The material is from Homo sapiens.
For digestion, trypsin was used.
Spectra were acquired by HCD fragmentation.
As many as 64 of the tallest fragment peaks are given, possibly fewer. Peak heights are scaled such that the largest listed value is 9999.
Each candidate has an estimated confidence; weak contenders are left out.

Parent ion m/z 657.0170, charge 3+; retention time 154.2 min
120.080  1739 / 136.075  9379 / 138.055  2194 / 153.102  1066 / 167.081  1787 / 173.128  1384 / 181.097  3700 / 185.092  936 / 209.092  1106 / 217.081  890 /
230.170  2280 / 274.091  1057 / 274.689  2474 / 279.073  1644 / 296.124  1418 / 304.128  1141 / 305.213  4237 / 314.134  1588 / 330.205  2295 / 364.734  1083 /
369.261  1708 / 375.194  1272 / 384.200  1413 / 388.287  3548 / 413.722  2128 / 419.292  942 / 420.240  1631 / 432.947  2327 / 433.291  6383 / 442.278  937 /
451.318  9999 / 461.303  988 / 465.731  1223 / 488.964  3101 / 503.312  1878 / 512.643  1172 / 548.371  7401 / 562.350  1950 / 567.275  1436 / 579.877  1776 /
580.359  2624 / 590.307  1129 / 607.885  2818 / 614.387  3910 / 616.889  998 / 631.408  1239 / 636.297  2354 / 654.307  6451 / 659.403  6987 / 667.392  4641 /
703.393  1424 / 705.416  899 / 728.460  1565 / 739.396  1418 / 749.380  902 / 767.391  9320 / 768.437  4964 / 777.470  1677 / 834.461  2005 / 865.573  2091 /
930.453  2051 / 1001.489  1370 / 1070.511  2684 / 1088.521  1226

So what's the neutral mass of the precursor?
A neutral mass of 1968.029 Da follows from (m/z − 1.00728) × 3.

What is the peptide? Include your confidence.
{"(tmtpro)-DM(ox)SLYASLTSEK(tmtpro)": "confident"}

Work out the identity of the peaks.
y1+ 451.32
y2+ 580.36
y3+ 667.39
y4+ 768.44
b1+ 420.24
b2+ 567.28
b3+ 654.31
b4+ 767.39
b5+ 930.45
b6+ 1001.49
b7+ 1088.52
y2-H2O+ 562.35
b3-CH4SO+ 590.31
b3-H2O+ 636.30
b4-CH4SO+ 703.39
b4-H2O+ 749.38
b7-H2O+ 1070.51
a4+ 739.40
Y immonium 136.08
cleaved tag 305.21

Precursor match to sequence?
Theory gives m/z 657.0196; the error is then -4.0 ppm.

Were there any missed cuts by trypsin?
None were missed.

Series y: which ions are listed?
y1, y2, y3 and y4.

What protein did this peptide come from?
Microtubule-associated protein 1B (MAP1B, P46821), residues 1758 to 1769.